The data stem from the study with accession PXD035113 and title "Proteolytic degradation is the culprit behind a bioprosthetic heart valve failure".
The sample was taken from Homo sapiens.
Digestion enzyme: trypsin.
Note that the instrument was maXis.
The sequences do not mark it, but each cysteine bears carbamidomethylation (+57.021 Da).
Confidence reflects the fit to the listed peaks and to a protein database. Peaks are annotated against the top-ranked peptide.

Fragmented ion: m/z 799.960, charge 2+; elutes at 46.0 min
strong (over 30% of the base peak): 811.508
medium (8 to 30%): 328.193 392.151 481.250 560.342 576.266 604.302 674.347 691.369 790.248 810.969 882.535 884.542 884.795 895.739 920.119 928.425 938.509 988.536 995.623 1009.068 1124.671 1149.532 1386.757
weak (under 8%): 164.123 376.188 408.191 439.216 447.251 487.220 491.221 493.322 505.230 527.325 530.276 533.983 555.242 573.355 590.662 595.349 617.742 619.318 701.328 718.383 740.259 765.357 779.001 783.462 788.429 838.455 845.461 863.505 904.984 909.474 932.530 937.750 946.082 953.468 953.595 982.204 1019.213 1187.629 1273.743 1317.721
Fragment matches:
328.193 → b3
376.188 → internal IDF
505.230 → internal IDFE
604.302 → b5
788.429 → b7
811.508 → y7
882.535 → y8
995.623 → y9
1124.671 → y10
1386.757 → y12
Best hit: VIDFELAPIVDLVR - fairly high
Mods: none
Calculated mass: 1597.9079 Da
Matched intensity: 35%
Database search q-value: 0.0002
Species: Homo sapiens
Termini: one end was not made by the enzyme
Stretches of unproven order: V1-I2, P8-R14